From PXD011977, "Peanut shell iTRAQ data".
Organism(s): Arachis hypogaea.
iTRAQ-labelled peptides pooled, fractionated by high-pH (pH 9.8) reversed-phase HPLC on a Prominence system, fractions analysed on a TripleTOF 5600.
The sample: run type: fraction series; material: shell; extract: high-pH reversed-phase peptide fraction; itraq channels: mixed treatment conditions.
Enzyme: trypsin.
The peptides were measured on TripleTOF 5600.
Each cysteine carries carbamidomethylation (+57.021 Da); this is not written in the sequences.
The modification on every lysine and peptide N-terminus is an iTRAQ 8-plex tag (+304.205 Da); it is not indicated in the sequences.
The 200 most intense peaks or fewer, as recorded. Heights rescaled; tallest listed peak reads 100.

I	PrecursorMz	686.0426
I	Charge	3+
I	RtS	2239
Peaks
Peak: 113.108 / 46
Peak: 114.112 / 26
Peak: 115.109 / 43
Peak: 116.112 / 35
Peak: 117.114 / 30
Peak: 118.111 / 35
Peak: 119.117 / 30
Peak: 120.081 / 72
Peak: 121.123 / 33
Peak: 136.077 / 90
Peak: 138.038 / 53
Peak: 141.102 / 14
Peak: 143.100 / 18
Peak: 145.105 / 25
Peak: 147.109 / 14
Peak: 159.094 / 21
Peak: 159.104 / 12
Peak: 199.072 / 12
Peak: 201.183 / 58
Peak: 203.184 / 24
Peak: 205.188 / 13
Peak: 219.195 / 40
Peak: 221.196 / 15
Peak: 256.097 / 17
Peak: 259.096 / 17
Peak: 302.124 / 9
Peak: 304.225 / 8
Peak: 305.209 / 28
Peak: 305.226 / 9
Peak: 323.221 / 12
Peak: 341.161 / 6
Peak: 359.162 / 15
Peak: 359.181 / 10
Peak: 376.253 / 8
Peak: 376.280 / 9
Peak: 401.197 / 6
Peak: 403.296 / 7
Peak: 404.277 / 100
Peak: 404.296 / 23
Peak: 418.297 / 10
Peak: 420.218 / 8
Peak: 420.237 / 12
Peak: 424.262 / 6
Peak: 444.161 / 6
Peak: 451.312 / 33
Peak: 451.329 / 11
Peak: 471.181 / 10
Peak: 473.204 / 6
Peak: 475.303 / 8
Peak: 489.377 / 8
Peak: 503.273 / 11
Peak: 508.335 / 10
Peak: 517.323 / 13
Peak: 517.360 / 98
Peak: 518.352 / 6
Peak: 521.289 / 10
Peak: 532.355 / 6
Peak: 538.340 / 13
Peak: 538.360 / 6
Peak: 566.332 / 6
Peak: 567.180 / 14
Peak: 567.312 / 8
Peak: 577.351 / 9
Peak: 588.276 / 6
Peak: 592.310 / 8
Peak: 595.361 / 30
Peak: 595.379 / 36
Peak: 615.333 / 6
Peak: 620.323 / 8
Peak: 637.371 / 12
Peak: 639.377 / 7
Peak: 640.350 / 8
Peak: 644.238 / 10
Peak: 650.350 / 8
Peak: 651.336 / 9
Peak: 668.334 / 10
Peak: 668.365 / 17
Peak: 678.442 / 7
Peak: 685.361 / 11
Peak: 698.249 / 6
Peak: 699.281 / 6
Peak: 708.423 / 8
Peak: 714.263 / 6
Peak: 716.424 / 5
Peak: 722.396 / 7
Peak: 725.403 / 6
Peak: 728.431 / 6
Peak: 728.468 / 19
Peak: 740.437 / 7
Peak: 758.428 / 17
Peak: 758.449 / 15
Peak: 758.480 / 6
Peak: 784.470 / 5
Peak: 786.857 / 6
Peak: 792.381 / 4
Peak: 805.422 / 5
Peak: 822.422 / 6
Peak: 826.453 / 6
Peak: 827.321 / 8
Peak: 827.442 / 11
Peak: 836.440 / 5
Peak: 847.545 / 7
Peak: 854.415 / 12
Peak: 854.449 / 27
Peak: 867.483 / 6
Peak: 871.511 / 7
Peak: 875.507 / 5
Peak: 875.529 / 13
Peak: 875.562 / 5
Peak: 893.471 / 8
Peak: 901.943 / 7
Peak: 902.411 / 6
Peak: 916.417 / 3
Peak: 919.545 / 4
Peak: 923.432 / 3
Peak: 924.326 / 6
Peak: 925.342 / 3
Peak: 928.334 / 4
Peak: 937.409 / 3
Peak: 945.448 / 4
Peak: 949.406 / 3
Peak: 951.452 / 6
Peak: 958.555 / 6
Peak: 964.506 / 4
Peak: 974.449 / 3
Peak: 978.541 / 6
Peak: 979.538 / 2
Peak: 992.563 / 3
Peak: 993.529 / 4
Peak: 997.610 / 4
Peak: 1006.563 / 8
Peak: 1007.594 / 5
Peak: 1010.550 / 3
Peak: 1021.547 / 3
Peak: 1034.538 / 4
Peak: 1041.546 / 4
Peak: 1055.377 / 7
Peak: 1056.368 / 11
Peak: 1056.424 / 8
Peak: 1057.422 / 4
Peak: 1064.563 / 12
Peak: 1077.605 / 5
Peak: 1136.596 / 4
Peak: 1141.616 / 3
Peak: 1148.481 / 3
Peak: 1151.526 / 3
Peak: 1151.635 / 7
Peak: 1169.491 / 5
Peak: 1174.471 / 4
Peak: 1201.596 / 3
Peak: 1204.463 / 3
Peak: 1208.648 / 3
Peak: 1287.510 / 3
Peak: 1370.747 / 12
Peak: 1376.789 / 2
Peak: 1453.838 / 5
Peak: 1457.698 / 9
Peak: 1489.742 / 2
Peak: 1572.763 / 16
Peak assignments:
mz,ion
451.312,y1
637.371,y3
708.423,y4
992.563,y7
420.237,b1
521.289,b2
668.365,b3
854.449,b4
1064.563,b6
1370.747,y10-H2O
503.273,b2-H2O
650.350,b3-H2O
640.350,a3
159.094,immonium W
113.108,reporter
114.112,reporter
115.109,reporter
116.112,reporter
117.114,reporter
118.111,reporter
119.117,reporter
What it could be: {"DTFWPIVNAAADK": 0.90}
Modifications: only the fixed ones
Formula: C81[13C]14H146N22[15N]2O26
Precursor error: -9.3 ppm
Intensity explained: 21%
Bonds covered: 8 of 12
Measured neutral mass: 2055.106 Da